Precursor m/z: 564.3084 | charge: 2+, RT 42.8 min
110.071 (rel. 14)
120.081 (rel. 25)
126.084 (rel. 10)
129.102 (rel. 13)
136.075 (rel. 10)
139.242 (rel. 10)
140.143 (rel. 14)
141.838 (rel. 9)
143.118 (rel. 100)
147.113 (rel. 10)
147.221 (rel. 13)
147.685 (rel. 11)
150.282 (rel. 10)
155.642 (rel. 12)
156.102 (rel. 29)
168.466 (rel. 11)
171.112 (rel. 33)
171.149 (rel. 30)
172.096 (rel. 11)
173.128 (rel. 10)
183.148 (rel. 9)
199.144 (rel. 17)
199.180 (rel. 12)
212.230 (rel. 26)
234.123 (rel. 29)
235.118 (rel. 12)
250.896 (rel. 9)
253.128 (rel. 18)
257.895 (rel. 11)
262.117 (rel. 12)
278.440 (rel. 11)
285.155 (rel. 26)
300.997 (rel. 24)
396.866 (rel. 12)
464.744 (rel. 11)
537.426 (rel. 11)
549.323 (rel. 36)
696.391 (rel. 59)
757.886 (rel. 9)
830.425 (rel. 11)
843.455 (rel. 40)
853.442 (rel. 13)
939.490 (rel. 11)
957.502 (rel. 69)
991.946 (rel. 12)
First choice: AVNFFTK[+72.0211]TK
Certainty: 90%
Other candidates: none found
PTMs: lactylation on K7
Elemental formula: C53H82N12O15
Explained intensity: 52%
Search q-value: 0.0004
Neutral mass: 1126.602 Da
Order taken from the database: A1-V2, T6-T8
Annotation:
m/z 147.113: y1
m/z 549.323: y4
m/z 696.391: y5
m/z 843.455: y6
m/z 957.502: y7
m/z 171.112: b2
m/z 285.155: b3
m/z 129.102: y1-H2O
m/z 939.490: y7-H2O
m/z 143.118: a2
m/z 234.123: NF-CO internal
m/z 262.117: NF internal
m/z 120.081: immonium F

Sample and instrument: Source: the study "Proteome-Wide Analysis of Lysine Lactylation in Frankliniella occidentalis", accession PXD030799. The sample derives from Frankliniella sp. BIOUG14947-G11. Experimental condition: material: whole insect; extract: anti-lactyllysine immunoaffinity enrichment. Protein cleavage by trypsin. Acquisition: HCD on Q Exactive HF.